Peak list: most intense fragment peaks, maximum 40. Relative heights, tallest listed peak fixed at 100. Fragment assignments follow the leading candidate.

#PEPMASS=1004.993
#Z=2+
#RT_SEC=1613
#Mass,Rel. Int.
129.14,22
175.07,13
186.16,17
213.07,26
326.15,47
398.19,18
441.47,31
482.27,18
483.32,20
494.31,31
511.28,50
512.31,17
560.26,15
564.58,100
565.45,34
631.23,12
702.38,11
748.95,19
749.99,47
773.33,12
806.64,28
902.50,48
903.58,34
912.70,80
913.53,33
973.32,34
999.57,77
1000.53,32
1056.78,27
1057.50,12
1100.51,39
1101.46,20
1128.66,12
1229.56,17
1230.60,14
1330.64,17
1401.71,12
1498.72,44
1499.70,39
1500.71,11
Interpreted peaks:
| m/z | ion |
|---|---|
| 175.07 | y1 +R |
| 560.26 | y5 |
| 631.23 | y6 +A |
| 702.38 | y7 +A |
| 773.33 | y8 +A |
| 902.50 | y9 +E |
| 999.57 | y10 +P |
| 1100.51 | y11 +T |
| 1229.56 | y12 +E |
| 1330.64 | y13 +T |
| 1401.71 | y14 +A |
| 1498.72 | y15 +P |
| 749.99 | y15^2 |
| 806.64 | y16^2 +L |
| 912.70 | y18^2 +PD |
| 186.16 | b2 +GK |
| 398.19 | b4 +PD |
| 511.28 | b5 +L |
| 494.31 | b5-NH3 |
| 483.32 | a5 |
| 512.31 | b5 iso1 |
| 903.58 | y9 iso1 |
| 1000.53 | y10 iso1 |
| 1101.46 | y11 iso1 |
| 1230.60 | y12 iso1 |
| 1499.70 | y15 iso1 |
Top hit: GKPDLPATETPEAAAGPCQR (prob. 99%)
Chemical formula: C84H137N25O30S | Monoisotopic mass: 2007.9684 Da | Matched intensity: 64% | Bonds covered: 14 of 19 | Source protein: RIKEN cDNA 2900026A02 gene (2900026A02Rik, A0A1B0GR85) | Protein positions: 1403-1422 | Precursor neutral mass: 2007.971 Da

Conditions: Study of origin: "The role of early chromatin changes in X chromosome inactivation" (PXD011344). The sample was obtained from Mus musculus. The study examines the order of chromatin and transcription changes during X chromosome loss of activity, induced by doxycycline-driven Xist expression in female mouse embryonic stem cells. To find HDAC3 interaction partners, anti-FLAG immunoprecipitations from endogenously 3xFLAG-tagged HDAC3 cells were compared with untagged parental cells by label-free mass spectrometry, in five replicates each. The sample: strain: TX1072 female embryonic stem cell line or derived clone; material: embryonic stem cell nuclear extract; extract: anti-FLAG immunoprecipitation, on-bead digest. The protein sample was treated with trypsin for digestion. Mass spectrometer: Orbitrap Fusion. Fragmentation method: HCD. Fragment m/z values are accurate only to about 0.5.